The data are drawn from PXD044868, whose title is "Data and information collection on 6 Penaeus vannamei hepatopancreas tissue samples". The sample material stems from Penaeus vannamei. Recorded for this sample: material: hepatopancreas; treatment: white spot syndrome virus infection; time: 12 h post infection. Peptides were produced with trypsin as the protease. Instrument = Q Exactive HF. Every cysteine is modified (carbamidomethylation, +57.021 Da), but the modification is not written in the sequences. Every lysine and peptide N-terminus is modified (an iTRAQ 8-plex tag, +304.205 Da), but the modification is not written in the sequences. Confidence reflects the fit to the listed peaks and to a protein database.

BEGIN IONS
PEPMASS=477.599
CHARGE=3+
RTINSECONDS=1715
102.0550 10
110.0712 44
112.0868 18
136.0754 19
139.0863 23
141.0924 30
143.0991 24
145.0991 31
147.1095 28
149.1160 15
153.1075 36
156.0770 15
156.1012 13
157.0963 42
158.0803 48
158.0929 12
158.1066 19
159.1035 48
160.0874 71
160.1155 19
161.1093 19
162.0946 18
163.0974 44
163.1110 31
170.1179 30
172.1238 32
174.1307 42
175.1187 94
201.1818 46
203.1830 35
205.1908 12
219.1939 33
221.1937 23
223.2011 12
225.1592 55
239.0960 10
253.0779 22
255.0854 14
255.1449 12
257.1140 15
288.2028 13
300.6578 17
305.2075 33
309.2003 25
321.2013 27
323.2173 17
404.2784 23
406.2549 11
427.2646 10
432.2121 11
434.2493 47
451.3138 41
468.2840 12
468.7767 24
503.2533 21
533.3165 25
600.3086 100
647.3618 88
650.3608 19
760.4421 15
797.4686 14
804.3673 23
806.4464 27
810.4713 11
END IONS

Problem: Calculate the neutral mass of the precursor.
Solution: Subtract 1.00728 from the m/z and multiply the result by 3: 1429.775 Da.

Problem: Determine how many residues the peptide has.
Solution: The peptide is 11 residues long.

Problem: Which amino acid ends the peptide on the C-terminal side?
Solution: Arginine [R].

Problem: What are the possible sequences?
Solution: EVNLAPAGAER
Chance of being right: 99%

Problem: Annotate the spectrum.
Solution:
* 175.1187 = y1
* 432.2121 = y4
* 503.2533 = y5
* 600.3086 = y6
* 300.6578 = y6(2+)
* 434.2493 = b1
* 533.3165 = b2
* 647.3618 = b3
* 760.4421 = b4
* 158.0929 = y1-NH3
* 406.2549 = a1
* 102.0550 = imm. E
* 112.0868 = imm. R-NH3
* 305.2075 = intact tag

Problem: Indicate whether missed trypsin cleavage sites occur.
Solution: Zero.

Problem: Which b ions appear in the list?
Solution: b1, b2, b3 and b4.